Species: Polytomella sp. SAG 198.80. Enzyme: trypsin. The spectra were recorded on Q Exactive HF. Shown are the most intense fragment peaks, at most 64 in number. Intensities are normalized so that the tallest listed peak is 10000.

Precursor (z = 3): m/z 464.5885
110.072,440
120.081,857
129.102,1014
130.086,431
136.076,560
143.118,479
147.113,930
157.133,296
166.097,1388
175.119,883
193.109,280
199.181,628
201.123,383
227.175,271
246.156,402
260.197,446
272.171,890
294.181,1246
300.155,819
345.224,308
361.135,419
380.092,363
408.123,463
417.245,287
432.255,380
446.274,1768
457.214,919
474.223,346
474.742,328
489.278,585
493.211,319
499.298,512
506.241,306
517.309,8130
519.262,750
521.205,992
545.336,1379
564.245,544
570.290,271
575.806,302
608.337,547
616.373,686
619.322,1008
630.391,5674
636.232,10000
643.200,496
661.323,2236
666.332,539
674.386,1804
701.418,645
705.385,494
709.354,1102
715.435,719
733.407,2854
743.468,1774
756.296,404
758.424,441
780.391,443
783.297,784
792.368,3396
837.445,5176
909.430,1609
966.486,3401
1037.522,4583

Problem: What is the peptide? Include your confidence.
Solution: AGLLAEYELERK - 99%

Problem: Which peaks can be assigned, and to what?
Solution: 147.11 is y1, 432.26 is y3, 545.34 is y4, 674.39 is y5, 837.45 is y6, 966.49 is y7, 1037.52 is y8, 519.26 is y8²⁺, 575.81 is y9²⁺, 129.10 is y1-H2O, 130.09 is y1-NH3, 474.74 is y7-H2O²⁺, 136.08 is imm Y
Another precursor seems to contribute: ADLLATVAR (2+), giving 175.12 is y1, 246.16 is y2, 300.16 is b3, 345.22 is y3, 446.27 is y4, 517.31 is y5, 630.39 is y6